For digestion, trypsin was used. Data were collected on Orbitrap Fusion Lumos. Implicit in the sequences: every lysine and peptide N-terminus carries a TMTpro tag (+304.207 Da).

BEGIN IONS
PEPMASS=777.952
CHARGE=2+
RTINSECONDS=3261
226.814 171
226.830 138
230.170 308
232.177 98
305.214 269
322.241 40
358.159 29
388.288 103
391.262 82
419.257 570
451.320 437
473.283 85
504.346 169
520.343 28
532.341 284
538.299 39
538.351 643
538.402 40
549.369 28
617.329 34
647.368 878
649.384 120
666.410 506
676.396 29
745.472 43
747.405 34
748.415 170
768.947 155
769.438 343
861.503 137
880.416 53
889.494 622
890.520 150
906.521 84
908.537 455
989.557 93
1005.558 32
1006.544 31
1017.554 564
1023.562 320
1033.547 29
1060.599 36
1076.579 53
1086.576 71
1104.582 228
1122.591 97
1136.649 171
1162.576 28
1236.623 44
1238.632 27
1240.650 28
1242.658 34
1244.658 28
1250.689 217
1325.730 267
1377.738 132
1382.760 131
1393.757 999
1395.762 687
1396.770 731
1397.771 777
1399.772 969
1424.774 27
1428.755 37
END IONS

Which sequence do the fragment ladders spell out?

At charge 2+, a precursor m/z of 777.952 gives a neutral mass of 1553.889 Da.

y series, C-terminal residue first, counted from water plus a proton (19.018):
y1 451.320: +432.302 = K(+304.21)
y2 538.351: +87.031 = S
y3 666.410: +128.059 = Q
y5 908.537: +242.127 = tentatively E + L/I, order unknown
y6 1023.562: +115.025 = D
y7 1136.649: +113.087 = L/I
Last y -> MH+ (whole peptide): 418.25 = N with the terminal +304.21

For the b series, read from the N-terminus and start from a proton (1.007):
b1 419.257: +418.250 = N with the terminal +304.21
b2 532.341: +113.084 = L/I
b3 647.368: +115.027 = D
b5 889.494: +242.126 = tentatively E + L/I, order unknown
b6 1017.554: +128.060 = Q
b7 1104.582: +87.028 = S
Step from the last b ion to MH+ less water: 432.30 = K(+304.21)

The steps fix NLD(242.126 Da)QSK, where a mass stands for residues that they leave open. Read L as L or I.

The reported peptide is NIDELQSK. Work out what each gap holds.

EL weighs 242.127, for the gap of 242.126.
Its calculated mass is 1553.891 Da, and the precursor gives 1553.889.

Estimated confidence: 99%
Annotated peaks:
b3	647.368
y2	538.351
b5	889.494
b1	419.257
b6	1017.554
y3	666.410
y5	908.537
y1	451.320
precursor-NH3^2+	769.438
y6	1023.562
b2	532.341
tag ion	305.214
b7	1104.582
y7	1136.649
a2	504.346
precursor-H2O^2+	768.947
y5-H2O	890.520
a5	861.503
y3-NH3	649.384
a6	989.557
a1	391.262
b7-H2O	1086.576
y6-H2O	1005.558
y6-NH3	1006.544
int IDE	358.159
y2-H2O	520.343